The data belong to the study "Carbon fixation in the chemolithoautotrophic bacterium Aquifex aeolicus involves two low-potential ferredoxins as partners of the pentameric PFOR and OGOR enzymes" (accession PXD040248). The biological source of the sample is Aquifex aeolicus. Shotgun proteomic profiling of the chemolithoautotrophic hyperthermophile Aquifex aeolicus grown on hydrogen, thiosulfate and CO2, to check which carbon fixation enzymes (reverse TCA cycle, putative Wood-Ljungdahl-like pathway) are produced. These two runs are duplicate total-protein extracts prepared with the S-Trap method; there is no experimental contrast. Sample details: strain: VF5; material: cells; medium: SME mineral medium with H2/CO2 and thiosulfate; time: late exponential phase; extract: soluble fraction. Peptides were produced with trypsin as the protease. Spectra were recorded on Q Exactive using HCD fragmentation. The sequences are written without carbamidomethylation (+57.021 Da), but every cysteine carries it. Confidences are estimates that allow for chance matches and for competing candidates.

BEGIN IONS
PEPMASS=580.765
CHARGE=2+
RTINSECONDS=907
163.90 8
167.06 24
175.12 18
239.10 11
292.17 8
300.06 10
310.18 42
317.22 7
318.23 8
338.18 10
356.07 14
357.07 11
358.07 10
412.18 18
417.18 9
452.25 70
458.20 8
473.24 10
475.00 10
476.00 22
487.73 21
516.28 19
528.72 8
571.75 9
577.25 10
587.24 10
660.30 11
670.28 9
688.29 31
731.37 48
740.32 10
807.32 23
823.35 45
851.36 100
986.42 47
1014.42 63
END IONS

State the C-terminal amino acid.
Lysine [K].

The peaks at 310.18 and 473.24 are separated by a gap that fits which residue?
The residue matching the gap of 163.06 is tyrosine (Y), residue mass 163.06.

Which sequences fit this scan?
GEDRETYYK (confident, 99%)

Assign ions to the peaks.
y(2)-H2O+ = 292.17, y(2)+ = 310.18, b(4)+ = 458.20, y(3)+ = 473.24, y(7)++ = 487.73, b(5)+ = 587.24, a(6)+ = 660.30, b(6)-H2O+ = 670.28, b(6)+ = 688.29, b(7)+ = 851.36, a(8)+ = 986.42, b(8)+ = 1014.42

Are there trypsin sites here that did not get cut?
1, after R4.

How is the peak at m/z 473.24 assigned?
m/z 473.24 is labelled y(3)+, which refers to the last 3 residues (YYK), charge 1+.